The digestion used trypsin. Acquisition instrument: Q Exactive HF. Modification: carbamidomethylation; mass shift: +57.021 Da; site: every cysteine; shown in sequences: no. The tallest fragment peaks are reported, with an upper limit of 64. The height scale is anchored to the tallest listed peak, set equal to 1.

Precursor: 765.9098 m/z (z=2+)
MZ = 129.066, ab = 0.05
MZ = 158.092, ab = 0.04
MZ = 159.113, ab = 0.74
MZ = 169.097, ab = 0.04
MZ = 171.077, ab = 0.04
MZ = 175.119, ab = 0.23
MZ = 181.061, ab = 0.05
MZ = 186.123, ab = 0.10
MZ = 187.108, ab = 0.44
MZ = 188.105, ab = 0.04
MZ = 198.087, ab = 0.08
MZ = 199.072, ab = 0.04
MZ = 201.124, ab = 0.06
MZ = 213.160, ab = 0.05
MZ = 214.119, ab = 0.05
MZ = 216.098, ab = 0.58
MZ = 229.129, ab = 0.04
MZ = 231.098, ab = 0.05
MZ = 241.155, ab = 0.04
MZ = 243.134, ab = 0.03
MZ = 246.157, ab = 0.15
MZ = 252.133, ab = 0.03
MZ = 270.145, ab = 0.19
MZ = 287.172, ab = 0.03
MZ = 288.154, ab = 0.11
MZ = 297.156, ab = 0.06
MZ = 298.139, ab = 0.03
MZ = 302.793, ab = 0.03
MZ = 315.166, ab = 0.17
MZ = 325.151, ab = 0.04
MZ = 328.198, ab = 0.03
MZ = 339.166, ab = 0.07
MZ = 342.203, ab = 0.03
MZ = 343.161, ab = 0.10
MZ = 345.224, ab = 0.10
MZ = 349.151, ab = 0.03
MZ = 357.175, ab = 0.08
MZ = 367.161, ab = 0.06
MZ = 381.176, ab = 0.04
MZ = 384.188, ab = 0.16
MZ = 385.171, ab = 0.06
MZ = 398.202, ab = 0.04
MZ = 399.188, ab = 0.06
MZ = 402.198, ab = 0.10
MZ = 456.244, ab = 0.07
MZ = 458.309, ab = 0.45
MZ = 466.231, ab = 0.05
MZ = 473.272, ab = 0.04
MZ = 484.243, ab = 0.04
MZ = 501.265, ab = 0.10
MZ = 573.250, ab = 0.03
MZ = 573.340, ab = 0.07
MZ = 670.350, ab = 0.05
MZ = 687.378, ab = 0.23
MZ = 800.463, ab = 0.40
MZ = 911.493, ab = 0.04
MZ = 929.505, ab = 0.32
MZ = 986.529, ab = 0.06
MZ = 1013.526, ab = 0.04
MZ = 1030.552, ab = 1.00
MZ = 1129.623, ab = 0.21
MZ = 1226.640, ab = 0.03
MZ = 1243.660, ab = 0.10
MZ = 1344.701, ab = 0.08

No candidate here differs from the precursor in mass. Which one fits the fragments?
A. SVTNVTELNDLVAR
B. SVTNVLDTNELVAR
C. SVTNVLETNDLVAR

Pick A, SVTNVTELNDLVAR. Matches (b and y ions) = 16 for A, 12 for B and 14 for C.

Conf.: 99%
Fragment assignments:
- 158.092: y1-NH3
- 159.113: a2
- 169.097: b2-H2O
- 175.119: y1
- 186.123: NV-CO internal
- 187.108: b2
- 188.105: TN-CO internal
- 198.087: TN-H2O internal
- 201.124: VT internal
- 213.160: LV internal
- 214.119: NV internal
- 216.098: TN internal
- 229.129: y2-NH3
- 231.098: TE internal
- 243.134: EL internal
- 246.157: y2
- 270.145: b3-H2O
- 288.154: b3
- 297.156: VTN-H2O internal
- 315.166: VTN internal
- 328.198: y3-NH3
- 339.166: ELN-H2O internal
- 343.161: LND internal
- 345.224: y3
- 357.175: ELN internal
- 384.188: b4-H2O
- 385.171: b4-NH3
- 402.198: b4
- 456.244: LNDL internal
- 458.309: y4
- 473.272: a5
- 484.243: b5-NH3
- 501.265: b5
- 573.340: y5
- 670.350: y6-NH3
- 687.378: y6
- 800.463: y7
- 911.493: y8-H2O
- 929.505: y8
- 1013.526: y9-NH3
- 1030.552: y9
- 1129.623: y10
- 1226.640: y11-NH3
- 1243.660: y11
- 1344.701: y12